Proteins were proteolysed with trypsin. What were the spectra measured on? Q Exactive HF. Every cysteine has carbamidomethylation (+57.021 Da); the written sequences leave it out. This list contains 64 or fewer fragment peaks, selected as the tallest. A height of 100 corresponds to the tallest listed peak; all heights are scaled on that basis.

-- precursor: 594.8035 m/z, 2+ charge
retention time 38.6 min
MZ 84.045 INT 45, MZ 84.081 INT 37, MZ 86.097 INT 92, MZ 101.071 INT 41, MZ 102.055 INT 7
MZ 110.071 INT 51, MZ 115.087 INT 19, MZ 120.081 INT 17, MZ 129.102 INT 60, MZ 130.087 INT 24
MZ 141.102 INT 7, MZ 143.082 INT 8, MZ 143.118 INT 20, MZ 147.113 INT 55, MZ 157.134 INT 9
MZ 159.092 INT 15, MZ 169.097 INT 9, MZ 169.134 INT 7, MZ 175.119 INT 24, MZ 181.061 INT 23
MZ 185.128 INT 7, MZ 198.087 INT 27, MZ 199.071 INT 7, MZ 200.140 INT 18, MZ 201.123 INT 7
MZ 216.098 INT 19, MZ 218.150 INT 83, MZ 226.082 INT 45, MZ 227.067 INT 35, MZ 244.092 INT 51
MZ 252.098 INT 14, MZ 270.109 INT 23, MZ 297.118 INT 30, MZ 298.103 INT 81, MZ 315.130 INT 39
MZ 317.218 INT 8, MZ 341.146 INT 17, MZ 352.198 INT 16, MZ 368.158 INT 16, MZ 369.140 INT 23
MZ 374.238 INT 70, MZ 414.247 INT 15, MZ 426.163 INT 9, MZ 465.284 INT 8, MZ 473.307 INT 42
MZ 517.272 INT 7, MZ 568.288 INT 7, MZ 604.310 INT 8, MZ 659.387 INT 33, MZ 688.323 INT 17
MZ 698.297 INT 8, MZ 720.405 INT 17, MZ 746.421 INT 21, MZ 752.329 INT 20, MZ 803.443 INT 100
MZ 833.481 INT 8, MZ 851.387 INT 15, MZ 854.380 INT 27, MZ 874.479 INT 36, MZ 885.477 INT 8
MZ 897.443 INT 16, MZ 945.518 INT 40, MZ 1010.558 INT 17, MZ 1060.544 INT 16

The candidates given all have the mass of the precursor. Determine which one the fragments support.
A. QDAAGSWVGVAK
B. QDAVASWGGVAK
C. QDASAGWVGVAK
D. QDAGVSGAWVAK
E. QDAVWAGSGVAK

A. b and y ion matches: 13 for A, 9 for B, 11 for C, 8 for D and 9 for E.

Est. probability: 99%
Fragment matches: 147.113 (y1), 218.150 (y2), 317.218 (y3), 374.238 (y4), 473.307 (y5), 659.387 (y6), 746.421 (y7), 803.443 (y8), 874.479 (y9), 945.518 (y10), 1060.544 (y11), 244.092 (b2), 315.130 (b3), 129.102 (y1-H2O), 130.087 (y1-NH3), 200.140 (y2-H2O), 201.123 (y2-NH3), 226.082 (b2-H2O), 227.067 (b2-NH3), 297.118 (b3-H2O), 298.103 (b3-NH3), 368.158 (b4-H2O), 369.140 (b4-NH3), 426.163 (b5-NH3), 698.297 (b7-H2O), 854.380 (b9-H2O), 101.071 (a1), 216.098 (a2), 115.087 (int. AA-CO), 143.082 (int. AA), 84.045 (imm(Q-NH3)), 84.081 (imm(K-NH3)), 159.092 (imm(W))
Likely co-fragmented peptide: ITHLPTGLVVSM[Oxidation]QNEK (3+), giving 352.198 (b3), 465.284 (b4), 720.405 (b7), 752.329 (y6), 851.387 (y7)